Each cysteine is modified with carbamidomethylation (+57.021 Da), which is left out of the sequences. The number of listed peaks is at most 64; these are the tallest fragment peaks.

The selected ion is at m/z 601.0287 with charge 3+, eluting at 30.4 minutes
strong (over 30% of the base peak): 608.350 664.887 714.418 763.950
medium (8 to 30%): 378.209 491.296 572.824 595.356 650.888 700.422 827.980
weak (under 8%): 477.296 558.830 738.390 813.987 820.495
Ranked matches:
1. RRALEEILYALVVQK [99%]
PTMs: none | Bonds covered: 8 of 14 | Neutral mass: 1800.064 Da
Peaks accounted for: {"y7": 820.50, "b6++": 378.21, "b8++ +IL": 491.30, "b9++ +Y": 572.82, "b10++ +A": 608.35, "b11++ +L": 664.89, "b12++ +V": 714.42, "b13++ +V": 763.95, "b14++ +Q": 827.98, "y12-H2O++": 700.42, "y14-H2O++": 813.99, "b6-NH3": 738.39, "precursor-NH3+++": 595.36}

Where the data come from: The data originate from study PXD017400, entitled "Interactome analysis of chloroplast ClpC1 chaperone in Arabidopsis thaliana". The sample was prepared from Arabidopsis thaliana. The sample: material: rosette leaf, StrepTactin affinity eluate. Digest: trypsin. Instrument of acquisition: Q Exactive.